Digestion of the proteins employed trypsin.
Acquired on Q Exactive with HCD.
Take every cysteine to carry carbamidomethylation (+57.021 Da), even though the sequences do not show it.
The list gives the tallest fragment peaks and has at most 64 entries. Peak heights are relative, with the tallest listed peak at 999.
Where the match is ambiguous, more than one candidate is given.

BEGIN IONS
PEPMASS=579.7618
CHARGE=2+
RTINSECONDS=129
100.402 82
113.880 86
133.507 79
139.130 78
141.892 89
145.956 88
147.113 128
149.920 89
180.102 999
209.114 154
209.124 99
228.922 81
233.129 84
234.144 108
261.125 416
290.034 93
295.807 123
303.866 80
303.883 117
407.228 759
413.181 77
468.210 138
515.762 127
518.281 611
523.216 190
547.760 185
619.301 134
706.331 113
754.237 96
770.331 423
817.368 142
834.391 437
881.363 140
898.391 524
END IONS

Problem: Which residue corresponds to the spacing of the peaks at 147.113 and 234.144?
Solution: The match is serine (S): gap 87.031, residue mass 87.032.

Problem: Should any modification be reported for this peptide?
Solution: Yes, list oxidation on M2 and oxidation on M8.

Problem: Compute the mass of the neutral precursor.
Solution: It comes to 1157.509 Da, via (m/z − 1.00728) × 2.

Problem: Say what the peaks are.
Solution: y1 = 147.113, y2 = 234.144, y4 = 468.210, y7 = 770.331, y8 = 898.391, y9^2+ = 523.216, b2 = 261.125, y6-CH4SO = 619.301, y7-CH4SO = 706.331, y8-CH4SO = 834.391, y8-NH3 = 881.363, a2 = 233.129, precursor-CH4SO^2+ = 547.760

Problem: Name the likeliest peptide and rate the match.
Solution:
1) IM[Oxidation]QSSQSM[Oxidation]SK [secure, 99%]

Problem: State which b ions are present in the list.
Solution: b2.

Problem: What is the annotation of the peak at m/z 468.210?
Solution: The ion y4 gives the peak at m/z 468.210; it corresponds to the last 4 residues (SMSK), charge 1+.